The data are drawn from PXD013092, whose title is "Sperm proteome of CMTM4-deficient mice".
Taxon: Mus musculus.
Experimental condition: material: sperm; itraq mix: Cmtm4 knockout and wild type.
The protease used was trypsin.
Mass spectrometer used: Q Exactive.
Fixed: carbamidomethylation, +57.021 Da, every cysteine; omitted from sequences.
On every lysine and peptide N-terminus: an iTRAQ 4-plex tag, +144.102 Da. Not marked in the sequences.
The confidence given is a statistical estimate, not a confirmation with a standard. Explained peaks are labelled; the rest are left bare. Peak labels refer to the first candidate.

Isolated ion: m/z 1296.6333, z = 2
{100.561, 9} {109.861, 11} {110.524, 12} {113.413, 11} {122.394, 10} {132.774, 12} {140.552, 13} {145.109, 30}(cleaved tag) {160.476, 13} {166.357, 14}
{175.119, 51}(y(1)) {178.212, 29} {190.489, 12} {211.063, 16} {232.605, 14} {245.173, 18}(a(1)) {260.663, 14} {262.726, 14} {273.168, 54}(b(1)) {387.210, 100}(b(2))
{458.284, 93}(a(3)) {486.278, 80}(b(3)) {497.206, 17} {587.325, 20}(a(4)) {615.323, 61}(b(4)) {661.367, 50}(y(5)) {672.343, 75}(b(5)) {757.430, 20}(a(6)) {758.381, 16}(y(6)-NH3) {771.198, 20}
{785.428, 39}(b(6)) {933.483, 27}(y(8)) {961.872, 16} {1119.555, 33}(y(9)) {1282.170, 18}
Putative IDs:
- QNVEGITQAMQEWSANPLFER - secure, 99%
Molecular formula: C110[13C]3H174N31[15N]O36S | Monoisotopic mass: 2591.2560 Da | Neutral mass: 2591.252 Da | Order not fixed by the main ion series: T7-E12, S14-N16, P17-E20